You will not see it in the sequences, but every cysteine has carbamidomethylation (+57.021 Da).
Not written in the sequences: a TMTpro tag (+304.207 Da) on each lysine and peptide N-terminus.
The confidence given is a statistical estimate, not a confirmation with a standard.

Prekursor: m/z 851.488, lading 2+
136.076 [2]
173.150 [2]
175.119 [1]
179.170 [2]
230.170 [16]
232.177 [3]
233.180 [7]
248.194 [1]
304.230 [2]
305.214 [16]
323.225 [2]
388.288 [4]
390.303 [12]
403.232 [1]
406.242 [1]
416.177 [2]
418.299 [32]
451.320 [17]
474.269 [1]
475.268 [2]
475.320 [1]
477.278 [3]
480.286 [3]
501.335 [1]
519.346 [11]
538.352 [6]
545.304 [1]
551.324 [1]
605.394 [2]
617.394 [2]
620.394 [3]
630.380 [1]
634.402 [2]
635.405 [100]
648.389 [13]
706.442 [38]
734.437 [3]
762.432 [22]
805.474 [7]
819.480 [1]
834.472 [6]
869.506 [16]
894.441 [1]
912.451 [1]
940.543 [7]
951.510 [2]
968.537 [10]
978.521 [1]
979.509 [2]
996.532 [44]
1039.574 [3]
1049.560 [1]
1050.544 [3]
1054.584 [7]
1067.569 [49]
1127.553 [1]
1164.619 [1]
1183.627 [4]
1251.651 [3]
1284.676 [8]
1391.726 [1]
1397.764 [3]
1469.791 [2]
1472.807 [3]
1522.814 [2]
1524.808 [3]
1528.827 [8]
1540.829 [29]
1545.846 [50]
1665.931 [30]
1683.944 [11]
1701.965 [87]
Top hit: LTENAYAPSK [secure, 99%]
Formula: C64[13C]14H126N14[15N]4O23; Matched intensity: 71%; Bond coverage: 9 of 9; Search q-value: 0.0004; Measured neutral mass: 1700.961 Da
Peak annotations: {"y3+": 635.405, "precursor+": 1701.965, "b7+": 1067.569, "b6+": 996.532, "y4+": 706.442, "b1+": 418.299, "b4+": 762.432, "y1+": 451.320, "y5+": 869.506, "cleaved tag": 305.214, "b3+": 648.389, "a1+": 390.303, "b2+": 519.346, "a6+": 968.537, "y9+": 1284.676, "y6+": 940.543, "y7+": 1054.584, "y2+": 538.352, "y8+": 1183.627, "b7-NH3+": 1050.544, "a7+": 1039.574, "a3+": 620.394, "a4+": 734.437, "b9+": 1251.651, "immonium Y": 136.076, "y3-H2O+": 617.394, "b6-NH3+": 979.509, "internal TENA": 416.177, "b7-H2O+": 1049.560, "b6-H2O+": 978.521, "b2-H2O+": 501.335, "b8+": 1164.619, "b3-H2O+": 630.380}

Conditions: The sample originates from Python bivittatus. Sample details: material: heart ventricle tissue; mixed: pooled feeding timepoints (TMT multiplex). The enzyme used for digestion was trypsin. The peptides were measured on Q Exactive HF-X. Fragment peaks have been charge-reduced to 1+ wherever their charge could be determined.